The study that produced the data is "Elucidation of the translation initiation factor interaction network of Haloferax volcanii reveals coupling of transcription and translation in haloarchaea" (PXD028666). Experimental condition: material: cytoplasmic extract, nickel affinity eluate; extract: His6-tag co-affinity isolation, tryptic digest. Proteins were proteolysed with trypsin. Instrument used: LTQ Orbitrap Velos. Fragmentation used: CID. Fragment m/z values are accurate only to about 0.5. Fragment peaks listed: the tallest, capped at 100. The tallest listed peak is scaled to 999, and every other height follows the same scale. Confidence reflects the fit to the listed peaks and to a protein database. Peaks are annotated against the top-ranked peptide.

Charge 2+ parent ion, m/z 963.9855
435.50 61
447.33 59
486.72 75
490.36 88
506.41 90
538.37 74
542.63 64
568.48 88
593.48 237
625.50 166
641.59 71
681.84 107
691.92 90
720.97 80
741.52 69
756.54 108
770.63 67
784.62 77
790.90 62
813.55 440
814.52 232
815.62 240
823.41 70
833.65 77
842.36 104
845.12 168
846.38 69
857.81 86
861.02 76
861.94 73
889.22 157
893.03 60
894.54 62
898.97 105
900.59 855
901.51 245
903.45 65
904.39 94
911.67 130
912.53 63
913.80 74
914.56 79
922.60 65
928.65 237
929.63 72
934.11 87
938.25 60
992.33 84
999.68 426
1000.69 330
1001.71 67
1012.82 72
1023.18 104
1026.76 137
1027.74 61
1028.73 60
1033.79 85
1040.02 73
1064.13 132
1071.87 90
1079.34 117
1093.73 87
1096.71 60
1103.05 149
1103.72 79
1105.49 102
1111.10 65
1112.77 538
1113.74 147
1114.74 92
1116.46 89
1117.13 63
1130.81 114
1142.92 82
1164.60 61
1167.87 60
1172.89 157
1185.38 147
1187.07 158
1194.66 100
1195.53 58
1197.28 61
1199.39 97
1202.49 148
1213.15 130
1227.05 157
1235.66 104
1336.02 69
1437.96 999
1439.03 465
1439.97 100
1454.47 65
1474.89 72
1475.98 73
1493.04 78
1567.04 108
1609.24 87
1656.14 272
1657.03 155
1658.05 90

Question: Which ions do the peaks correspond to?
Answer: y3+ = 435.50, y4+ = 506.41, y5+ = 593.48, y6+ = 756.54, y7+ = 813.55, y8+ = 900.59, y9+ = 999.68, y10+ = 1112.77, y13+ = 1437.96, y14+ = 1567.04, y15++ = 857.81, y16++ = 893.03, b5+ = 490.36, b8+ = 815.62, b9+ = 928.65, b10+ = 1027.74, b15+ = 1493.04, b11-H2O+ = 1096.71, b15-H2O+ = 1474.89, y7+ isotope = 814.52, y8+ isotope = 901.51, b9+ isotope = 929.63, y9+ isotope = 1000.69, y10+ isotope = 1113.74, y13+ isotope = 1439.03

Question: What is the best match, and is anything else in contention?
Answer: AAAFEPDIIVSGYSAYPR
Confidence in the match: 0.99

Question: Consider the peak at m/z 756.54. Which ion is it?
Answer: You are looking at y6+ at m/z 756.54, which corresponds to the last 6 residues (YSAYPR), charge 1+.